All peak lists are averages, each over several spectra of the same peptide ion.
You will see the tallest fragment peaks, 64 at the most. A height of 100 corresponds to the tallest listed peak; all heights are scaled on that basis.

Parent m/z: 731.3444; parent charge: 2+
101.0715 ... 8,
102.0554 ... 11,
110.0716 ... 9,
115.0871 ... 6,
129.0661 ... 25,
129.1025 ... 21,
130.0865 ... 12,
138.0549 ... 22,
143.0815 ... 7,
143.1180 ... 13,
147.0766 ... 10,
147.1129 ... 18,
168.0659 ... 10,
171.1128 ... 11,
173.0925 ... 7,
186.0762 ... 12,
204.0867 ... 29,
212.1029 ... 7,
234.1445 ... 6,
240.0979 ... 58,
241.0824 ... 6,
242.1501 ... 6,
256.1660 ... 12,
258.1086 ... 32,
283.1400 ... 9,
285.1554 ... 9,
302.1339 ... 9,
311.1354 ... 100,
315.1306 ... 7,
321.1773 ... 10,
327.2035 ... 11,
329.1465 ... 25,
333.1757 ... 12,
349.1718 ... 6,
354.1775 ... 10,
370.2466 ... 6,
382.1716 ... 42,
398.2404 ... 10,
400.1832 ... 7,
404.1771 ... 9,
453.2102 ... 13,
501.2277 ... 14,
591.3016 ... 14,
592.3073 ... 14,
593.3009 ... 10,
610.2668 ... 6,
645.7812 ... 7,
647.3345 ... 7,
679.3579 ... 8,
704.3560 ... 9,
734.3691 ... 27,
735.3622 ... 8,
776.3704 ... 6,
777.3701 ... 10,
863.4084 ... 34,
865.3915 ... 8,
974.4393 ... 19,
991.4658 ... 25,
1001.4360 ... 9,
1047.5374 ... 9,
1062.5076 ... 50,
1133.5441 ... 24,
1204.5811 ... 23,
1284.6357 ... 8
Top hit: EQAAAQESANLS[+27.9949]SK (prob. 0.85) or EQAAAQESANLSS[+27.9949]K (prob. 0.05) or EQAAAQES[+27.9949]ANLSSK (prob. 0.05)
Mods: formylation on S12; Formula: C58H96N18O26; Explained intensity: 59%; Bonds covered: 10 of 13; Protein: Alanine--tRNA ligase (alaS, P00957); Location: 751-764; Species: Escherichia coli
Marked peaks (best match): 147.11 y1, 234.14 y2, 349.17 y3, 647.33 y6, 734.37 y7, 863.41 y8, 991.47 y9, 1062.51 y10, 1133.54 y11, 1204.58 y12, 258.11 b2, 329.15 b3, 400.18 b4, 129.10 y1-H2O, 130.09 y1-NH3, 974.44 y9-NH3, 240.10 b2-H2O, 241.08 b2-NH3, 311.14 b3-H2O, 382.17 b4-H2O, 453.21 b5-H2O, 102.06 a1, 115.09 int AA-CO, 143.08 int AA, 101.07 imm Q, 735.36 y7 iso1

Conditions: The sample is from Escherichia coli. Fragmentation: HCD.